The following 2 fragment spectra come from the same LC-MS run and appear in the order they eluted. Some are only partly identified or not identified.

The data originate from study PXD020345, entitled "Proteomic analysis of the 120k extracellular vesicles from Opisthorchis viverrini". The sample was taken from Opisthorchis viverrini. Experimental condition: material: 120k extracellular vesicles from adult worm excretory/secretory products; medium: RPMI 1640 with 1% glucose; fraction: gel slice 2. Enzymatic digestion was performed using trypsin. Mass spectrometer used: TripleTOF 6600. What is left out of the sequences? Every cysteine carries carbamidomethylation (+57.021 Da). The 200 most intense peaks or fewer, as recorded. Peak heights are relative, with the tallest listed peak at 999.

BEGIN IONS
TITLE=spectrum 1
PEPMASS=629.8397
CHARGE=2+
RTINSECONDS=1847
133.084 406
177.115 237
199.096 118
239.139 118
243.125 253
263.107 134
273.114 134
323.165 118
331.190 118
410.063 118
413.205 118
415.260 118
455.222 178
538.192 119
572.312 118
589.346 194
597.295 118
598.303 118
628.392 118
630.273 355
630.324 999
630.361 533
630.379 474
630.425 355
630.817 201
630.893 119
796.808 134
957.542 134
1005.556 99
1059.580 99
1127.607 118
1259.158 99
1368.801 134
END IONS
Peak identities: nothing assigned
Candidate sequences: unassigned

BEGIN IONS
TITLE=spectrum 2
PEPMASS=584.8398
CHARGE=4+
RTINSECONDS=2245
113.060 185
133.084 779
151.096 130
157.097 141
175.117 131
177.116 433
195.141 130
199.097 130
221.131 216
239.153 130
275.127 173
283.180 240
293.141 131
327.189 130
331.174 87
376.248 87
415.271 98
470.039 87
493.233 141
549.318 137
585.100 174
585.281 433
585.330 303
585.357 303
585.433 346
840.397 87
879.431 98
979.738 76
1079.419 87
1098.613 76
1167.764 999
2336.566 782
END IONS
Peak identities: nothing assigned
Candidate sequences: not identified